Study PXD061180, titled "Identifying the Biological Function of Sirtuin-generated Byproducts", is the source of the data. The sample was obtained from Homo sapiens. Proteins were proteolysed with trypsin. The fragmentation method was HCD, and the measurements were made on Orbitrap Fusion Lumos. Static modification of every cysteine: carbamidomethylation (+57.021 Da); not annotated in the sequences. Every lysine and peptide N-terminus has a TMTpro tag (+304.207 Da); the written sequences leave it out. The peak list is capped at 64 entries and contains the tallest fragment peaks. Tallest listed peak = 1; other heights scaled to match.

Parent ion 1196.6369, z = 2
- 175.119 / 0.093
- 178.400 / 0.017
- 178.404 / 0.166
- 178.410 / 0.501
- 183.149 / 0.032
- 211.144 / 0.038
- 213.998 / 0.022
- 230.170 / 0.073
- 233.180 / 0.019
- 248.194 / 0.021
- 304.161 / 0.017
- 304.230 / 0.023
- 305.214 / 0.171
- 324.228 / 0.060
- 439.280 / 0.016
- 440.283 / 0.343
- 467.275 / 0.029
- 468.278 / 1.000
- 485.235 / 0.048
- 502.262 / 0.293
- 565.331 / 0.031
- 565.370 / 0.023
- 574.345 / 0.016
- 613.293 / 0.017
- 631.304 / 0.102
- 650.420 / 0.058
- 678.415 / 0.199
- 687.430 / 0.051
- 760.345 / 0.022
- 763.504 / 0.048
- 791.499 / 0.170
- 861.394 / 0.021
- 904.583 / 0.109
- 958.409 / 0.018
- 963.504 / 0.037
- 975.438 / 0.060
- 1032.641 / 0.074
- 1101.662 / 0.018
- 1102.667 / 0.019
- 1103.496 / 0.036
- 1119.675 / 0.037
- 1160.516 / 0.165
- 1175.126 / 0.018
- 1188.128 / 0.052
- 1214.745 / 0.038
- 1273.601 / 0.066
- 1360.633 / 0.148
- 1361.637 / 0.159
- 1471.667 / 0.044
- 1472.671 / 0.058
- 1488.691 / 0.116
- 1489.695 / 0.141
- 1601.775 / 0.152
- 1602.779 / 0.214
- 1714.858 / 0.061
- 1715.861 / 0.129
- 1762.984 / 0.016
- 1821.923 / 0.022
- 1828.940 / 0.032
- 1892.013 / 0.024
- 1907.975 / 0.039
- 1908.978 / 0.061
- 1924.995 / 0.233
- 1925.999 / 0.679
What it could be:
* YPLLLQSIGQNTEEPTER, high, 99%
Formula: C99[13C]7H171N25[15N]2O35
Calculated mass: 2391.2606 Da
Mass error: -0.6 ppm
Share of listed intensity explained: 72%
Bonds covered: 16 of 17
Protein match: Rho guanine nucleotide exchange factor 1 (ARHGEF1, Q92888)
Species: Homo sapiens
Neutral mass: 2391.259 Da
Order taken from the database: P15-T16
Explained peaks:
- 175.119 / 0.093 = y1
- 178.400 / 0.017 = ?
- 178.404 / 0.166 = ?
- 178.410 / 0.501 = ?
- 183.149 / 0.032 = int PL-CO
- 211.144 / 0.038 = int PL
- 213.998 / 0.022 = ?
- 230.170 / 0.073 = ?
- 233.180 / 0.019 = ?
- 248.194 / 0.021 = ?
- 304.161 / 0.017 = y2
- 304.230 / 0.023 = ?
- 305.214 / 0.171 = intact tag
- 324.228 / 0.060 = int PLL
- 439.280 / 0.016 = ?
- 440.283 / 0.343 = a1
- 467.275 / 0.029 = ?
- 468.278 / 1.000 = b1
- 485.235 / 0.048 = y4-NH3
- 502.262 / 0.293 = y4
- 565.331 / 0.031 = b2
- 565.370 / 0.023 = int PLLLQ
- 574.345 / 0.016 = ?
- 613.293 / 0.017 = y5-H2O
- 631.304 / 0.102 = y5
- 650.420 / 0.058 = a3
- 678.415 / 0.199 = b3
- 687.430 / 0.051 = ?
- 760.345 / 0.022 = y6
- 763.504 / 0.048 = a4
- 791.499 / 0.170 = b4
- 861.394 / 0.021 = y7
- 904.583 / 0.109 = b5
- 958.409 / 0.018 = y8-NH3
- 963.504 / 0.037 = ?
- 975.438 / 0.060 = y8
- 1032.641 / 0.074 = b6
- 1101.662 / 0.018 = b7-H2O
- 1102.667 / 0.019 = b7-H2O 13C
- 1103.496 / 0.036 = y9
- 1119.675 / 0.037 = b7
- 1160.516 / 0.165 = y10
- 1175.126 / 0.018 = ?
- 1188.128 / 0.052 = precursor-NH3++
- 1214.745 / 0.038 = b8-H2O
- 1273.601 / 0.066 = y11
- 1360.633 / 0.148 = y12
- 1361.637 / 0.159 = y12 13C
- 1471.667 / 0.044 = y13-NH3
- 1472.671 / 0.058 = y13-NH3 13C
- 1488.691 / 0.116 = y13
- 1489.695 / 0.141 = y13 13C
- 1601.775 / 0.152 = y14
- 1602.779 / 0.214 = y14 13C
- 1714.858 / 0.061 = y15
- 1715.861 / 0.129 = ?
- 1762.984 / 0.016 = ?
- 1821.923 / 0.022 = ?
- 1828.940 / 0.032 = ?
- 1892.013 / 0.024 = ?
- 1907.975 / 0.039 = y17-NH3
- 1908.978 / 0.061 = y17-NH3 13C
- 1924.995 / 0.233 = y17
- 1925.999 / 0.679 = ?